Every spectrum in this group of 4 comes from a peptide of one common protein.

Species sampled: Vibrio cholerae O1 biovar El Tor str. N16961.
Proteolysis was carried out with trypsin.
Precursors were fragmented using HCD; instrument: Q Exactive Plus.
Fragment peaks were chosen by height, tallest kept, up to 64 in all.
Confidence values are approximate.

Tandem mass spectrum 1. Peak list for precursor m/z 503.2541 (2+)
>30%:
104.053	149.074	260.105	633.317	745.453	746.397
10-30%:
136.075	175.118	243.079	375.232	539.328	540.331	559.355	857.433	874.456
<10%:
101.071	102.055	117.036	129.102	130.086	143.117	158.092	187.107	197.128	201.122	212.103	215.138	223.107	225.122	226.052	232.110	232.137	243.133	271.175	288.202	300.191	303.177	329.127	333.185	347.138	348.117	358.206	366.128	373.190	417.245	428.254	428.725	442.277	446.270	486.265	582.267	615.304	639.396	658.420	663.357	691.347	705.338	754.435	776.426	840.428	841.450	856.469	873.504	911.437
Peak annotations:
175.118 y1
288.202 y2
375.232 y3
633.317 y5
746.397 y6
874.456 y7
260.105 b2
373.190 b3
158.092 y1-NH3
271.175 y2-NH3
358.206 y3-NH3
486.265 y4-H2O
615.304 y5-H2O
857.433 y7-NH3
428.725 y7-H2O++
243.079 b2-NH3
232.110 a2
201.122 internal SL
215.138 internal LE-CO
225.122 internal LE-H2O
243.133 internal LE
101.071 immonium Q
102.055 immonium E
104.053 immonium M
Hits:
1. MQLEESLR (firm, 99%)

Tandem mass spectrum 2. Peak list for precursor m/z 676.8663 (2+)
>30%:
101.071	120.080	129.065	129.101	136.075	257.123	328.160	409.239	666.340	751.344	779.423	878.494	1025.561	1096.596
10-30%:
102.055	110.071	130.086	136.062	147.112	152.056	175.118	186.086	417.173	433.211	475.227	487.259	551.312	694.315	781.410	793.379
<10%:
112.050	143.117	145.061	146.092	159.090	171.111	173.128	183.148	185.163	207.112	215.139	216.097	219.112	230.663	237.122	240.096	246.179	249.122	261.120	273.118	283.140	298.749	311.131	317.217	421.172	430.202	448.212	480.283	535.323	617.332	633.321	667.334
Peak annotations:
147.112 y1
246.179 y2
409.239 y3
480.283 y4
551.312 y5
666.340 y6
779.423 y7
878.494 y8
1025.561 y9
1096.596 y10
129.065 b2
257.123 b3
328.160 b4
475.227 b5
129.101 y1-H2O
130.086 y1-NH3
240.096 b3-NH3
311.131 b4-NH3
101.071 a2
186.086 internal GQ
219.112 internal AF
421.172 internal DAAY
120.080 immonium F
136.075 immonium Y
Hits:
1. AGQAFVIDAAYVK (firm, 99%)

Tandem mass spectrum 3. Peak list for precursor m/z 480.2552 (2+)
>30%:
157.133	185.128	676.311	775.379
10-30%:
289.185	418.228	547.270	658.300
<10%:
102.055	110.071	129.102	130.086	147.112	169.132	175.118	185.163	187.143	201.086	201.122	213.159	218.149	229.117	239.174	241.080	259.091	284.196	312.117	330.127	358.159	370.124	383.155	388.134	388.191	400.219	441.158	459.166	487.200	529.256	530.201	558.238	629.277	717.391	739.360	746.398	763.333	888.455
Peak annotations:
147.112 y1
218.149 y2
289.185 y3
418.228 y4
547.270 y5
676.311 y6
775.379 y7
388.191 y7++
888.455 y8
185.128 b2
284.196 b3
129.102 y1-H2O
130.086 y1-NH3
201.122 y2-NH3
400.219 y4-H2O
529.256 y5-H2O
658.300 y6-H2O
157.133 a2
185.163 internal LV-CO
201.086 internal EA
213.159 internal LV
229.117 internal VE
241.080 internal EE-H2O
259.091 internal EE
312.117 internal EEA-H2O
330.127 internal EEA
358.159 internal VEE
370.124 internal EEE-H2O
388.134 internal EEE
459.166 internal EEEA
487.200 internal VEEE
102.055 immonium E
Hits:
1. ALVEEEAAK (firm, 99%)

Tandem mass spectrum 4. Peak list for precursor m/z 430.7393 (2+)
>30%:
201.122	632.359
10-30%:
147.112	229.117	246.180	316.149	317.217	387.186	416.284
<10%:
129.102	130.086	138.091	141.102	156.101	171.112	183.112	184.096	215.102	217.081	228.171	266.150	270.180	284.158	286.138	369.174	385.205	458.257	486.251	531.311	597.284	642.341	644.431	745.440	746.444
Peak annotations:
147.112 y1
246.180 y2
317.217 y3
416.284 y4
531.311 y5
632.359 y6
745.440 y7
229.117 b2
129.102 y1-H2O
130.086 y1-NH3
228.171 y2-H2O
597.284 b6-H2O
201.122 a2
171.112 internal VA
215.102 internal DV
217.081 internal TD
270.180 internal VAV
286.138 internal DVA
316.149 internal TDV
385.205 internal DVAV
387.186 internal TDVA
Hits:
1. DLTDVAVK (firm, 99%)

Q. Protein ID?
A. ATP-dependent protease ATPase subunit HslU (hslU, Q9KNQ7).

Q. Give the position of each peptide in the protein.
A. MQLEESLR (38-45), DLTDVAVK (102-109), ALVEEEAAK (224-232), AGQAFVIDAAYVK (414-426).

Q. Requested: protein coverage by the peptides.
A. Coverage: 38 of 443 residues, 9%.